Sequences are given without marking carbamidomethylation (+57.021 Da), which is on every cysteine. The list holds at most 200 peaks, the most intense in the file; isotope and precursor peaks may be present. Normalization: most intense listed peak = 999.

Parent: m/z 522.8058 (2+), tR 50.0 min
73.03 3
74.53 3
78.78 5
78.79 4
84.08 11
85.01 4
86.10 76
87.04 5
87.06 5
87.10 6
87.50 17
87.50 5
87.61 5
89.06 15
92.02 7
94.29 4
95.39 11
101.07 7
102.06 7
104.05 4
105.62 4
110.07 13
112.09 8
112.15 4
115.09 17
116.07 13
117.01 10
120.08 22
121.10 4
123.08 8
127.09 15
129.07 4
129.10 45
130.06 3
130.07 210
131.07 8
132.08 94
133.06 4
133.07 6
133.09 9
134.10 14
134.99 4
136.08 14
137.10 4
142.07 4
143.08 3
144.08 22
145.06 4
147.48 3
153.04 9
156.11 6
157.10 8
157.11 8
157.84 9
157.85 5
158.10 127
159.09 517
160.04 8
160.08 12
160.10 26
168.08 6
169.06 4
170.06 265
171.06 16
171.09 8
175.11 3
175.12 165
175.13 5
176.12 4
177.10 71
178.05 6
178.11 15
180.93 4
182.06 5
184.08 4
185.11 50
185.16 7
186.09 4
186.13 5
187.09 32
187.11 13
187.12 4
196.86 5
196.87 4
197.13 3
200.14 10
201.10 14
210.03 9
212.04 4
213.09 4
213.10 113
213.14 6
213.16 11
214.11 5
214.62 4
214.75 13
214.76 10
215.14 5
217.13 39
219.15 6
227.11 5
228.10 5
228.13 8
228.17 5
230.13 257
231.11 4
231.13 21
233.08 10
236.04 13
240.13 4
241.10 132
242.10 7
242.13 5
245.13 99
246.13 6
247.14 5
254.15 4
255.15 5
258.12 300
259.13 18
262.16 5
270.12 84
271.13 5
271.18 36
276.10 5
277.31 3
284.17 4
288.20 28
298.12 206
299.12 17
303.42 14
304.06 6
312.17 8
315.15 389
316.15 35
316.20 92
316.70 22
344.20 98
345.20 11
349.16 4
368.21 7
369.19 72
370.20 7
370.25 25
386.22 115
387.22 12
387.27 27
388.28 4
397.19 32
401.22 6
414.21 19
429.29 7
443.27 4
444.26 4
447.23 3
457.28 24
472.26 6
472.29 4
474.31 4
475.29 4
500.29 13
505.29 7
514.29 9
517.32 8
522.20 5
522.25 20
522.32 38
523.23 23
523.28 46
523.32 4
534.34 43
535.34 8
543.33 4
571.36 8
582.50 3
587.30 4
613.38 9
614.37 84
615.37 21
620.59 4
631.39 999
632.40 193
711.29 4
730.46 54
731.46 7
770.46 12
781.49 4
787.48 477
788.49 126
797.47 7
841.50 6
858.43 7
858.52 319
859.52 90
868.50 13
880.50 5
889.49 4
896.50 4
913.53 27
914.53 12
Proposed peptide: WAGVPFVLR - firm
Elemental formula: C52H77N13O10; Precursor mass error: +5.2 ppm; Explained intensity: 67%; Bond coverage: 8 of 8; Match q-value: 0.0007; Protein's organism: Candidatus Nitrospira; Observed mass: 1043.597 Da; Residues the ladder does not order: none
Peak annotations:
86.10: Imm-L/I
87.10: Imm-L/I M+1
101.07: internal AG-CO
112.09: Imm-R-NH3
120.08: Imm-F
129.07: internal AG
129.10: internal GV-CO
157.10: internal GV
157.11: y1-H2O
159.09: Imm-W
160.10: Imm-W M+1
175.12: y1
176.12: y1 M+1
185.16: internal VL-CO
197.13: internal VP
213.16: internal VL
217.13: internal PF-CO
219.15: internal FV-CO
228.13: internal AGV
230.13: a2
231.13: a2 M+1
245.13: internal PF
246.13: internal PF M+1
247.14: internal FV
254.15: internal GVP
258.12: b2
259.13: b2 M+1
271.18: y2-NH3
288.20: y2
315.15: b3
316.15: b3 M+1
316.20: y5^2
316.70: y5^2 M+1
344.20: internal VPF
345.20: internal VPF M+1
370.25: y3-NH3
386.22: a4
387.22: a4 M+1
387.27: y3
388.28: y3 M+1
401.22: internal GVPF
414.21: b4
443.27: internal VPFV
457.28: internal PFVL
514.29: precursor-NH3^2
517.32: y4-NH3
534.34: y4
535.34: y4 M+1
614.37: y5-NH3
615.37: y5-NH3 M+1
631.39: y5
632.40: y5 M+1
730.46: y6
731.46: y6 M+1
770.46: y7-NH3
787.48: y7
788.49: y7 M+1
841.50: y8-NH3
858.52: y8
859.52: y8 M+1

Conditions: Species sampled: Candidatus Nitrospira inopinata. The digesting enzyme was trypsin. Mass spectrometer: Q Exactive HF. Fragmentation method: HCD.